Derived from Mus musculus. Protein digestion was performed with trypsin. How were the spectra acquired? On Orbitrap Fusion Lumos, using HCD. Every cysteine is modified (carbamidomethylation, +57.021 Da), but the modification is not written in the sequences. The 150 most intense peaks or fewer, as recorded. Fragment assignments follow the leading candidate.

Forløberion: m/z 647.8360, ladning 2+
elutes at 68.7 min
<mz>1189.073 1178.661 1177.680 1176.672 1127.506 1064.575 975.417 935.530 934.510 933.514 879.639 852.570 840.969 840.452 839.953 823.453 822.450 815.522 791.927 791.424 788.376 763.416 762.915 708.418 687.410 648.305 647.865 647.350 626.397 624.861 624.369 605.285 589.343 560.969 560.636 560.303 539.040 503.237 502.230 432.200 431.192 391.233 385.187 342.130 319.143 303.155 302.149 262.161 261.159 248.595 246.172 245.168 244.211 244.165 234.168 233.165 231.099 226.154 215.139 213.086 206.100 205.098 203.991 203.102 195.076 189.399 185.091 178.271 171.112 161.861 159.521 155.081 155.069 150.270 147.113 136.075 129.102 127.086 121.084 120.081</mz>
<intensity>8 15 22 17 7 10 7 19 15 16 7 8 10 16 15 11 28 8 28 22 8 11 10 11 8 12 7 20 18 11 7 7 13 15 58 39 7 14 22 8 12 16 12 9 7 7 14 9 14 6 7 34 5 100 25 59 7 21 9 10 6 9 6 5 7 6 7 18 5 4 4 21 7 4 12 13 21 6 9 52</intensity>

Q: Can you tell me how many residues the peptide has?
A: Peptide length = 11 residues.

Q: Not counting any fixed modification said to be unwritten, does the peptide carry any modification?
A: No reportable modification.

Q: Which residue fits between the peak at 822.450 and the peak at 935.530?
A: Taking the difference yields 113.080, in agreement with leucine or isoleucine (L/I), residue mass 113.084.

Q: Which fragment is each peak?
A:
* 147.113 = y1
* 244.165 = y2
* 391.233 = y3
* 822.450 = y7
* 935.530 = y8
* 1064.575 = y9
* 231.099 = b2
* 129.102 = y1-H2O
* 226.154 = y2-H2O
* 213.086 = b2-H2O
* 342.130 = b3-H2O
* 203.102 = a2
* 120.081 = Imm-F
* 121.084 = Imm-F M+1
* 245.168 = y2 M+1
* 246.172 = y2 M+2
* 823.453 = y7 M+1

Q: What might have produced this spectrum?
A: ETEINGFLFPK [99%]

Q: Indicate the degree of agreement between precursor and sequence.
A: Since the calculated m/z is 647.8375, the error works out to -2.4 ppm.

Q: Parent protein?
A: Sterol 26-hydroxylase, mitochondrial (Cyp27a1, Q9DBG1), residues 413 to 423.

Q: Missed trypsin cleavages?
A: No.

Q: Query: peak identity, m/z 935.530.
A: m/z 935.530: y8, the last 8 residues (INGFLFPK), charge 1+.